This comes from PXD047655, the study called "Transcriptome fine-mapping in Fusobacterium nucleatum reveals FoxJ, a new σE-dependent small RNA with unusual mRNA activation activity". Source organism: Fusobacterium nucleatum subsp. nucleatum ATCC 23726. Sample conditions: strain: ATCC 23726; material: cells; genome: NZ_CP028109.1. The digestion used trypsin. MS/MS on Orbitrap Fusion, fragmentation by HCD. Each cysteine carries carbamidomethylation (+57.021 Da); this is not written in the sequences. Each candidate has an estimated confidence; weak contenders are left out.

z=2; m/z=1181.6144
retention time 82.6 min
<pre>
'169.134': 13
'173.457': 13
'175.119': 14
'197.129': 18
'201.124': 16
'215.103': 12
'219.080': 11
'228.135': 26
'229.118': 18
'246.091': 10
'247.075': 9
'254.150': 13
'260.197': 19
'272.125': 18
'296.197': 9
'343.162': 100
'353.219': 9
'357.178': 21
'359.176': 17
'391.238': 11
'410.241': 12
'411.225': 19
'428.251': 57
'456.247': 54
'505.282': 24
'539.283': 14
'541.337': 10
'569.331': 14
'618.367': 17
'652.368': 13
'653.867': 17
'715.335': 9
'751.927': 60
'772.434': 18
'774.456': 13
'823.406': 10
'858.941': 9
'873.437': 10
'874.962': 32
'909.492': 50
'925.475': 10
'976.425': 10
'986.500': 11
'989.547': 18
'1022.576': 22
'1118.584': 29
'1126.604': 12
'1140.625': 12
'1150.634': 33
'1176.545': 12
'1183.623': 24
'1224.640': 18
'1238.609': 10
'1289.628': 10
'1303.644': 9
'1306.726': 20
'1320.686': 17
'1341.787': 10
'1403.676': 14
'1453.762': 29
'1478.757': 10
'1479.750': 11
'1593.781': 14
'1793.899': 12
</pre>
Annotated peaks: y2 260.197; y3 391.238; y4 505.282; y5 618.367; y7 774.456; y9 989.547; y10 1126.604; y11 1183.623; y12 1320.686; y14 1478.757; y15 1593.781; y17 1793.899; b3 228.135; b4 343.162; b5 456.247; b6 569.331; b17++ 823.406; b20++ 986.500; b7-H2O 652.368; a5 428.251; a6 541.337; internal GVD 272.125; internal INM 359.176; y14 M+1 1479.750
Assignment: AGVDIITVDSAHGHSQGVINMIK (prob. 0.99)
Monoisotopic mass: 2361.2111 Da
Mass error: +1.3 ppm
Intensity explained: 44%
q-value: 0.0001
From protein: Inosine-5'-monophosphate dehydrogenase (guaB, D5RBF8)
Protein positions: 240-262
Measured neutral mass: 2361.214 Da
Order not fixed by the main ion series: A1-V3, T7-V8, S10-A11, S15-Q16, I22-K23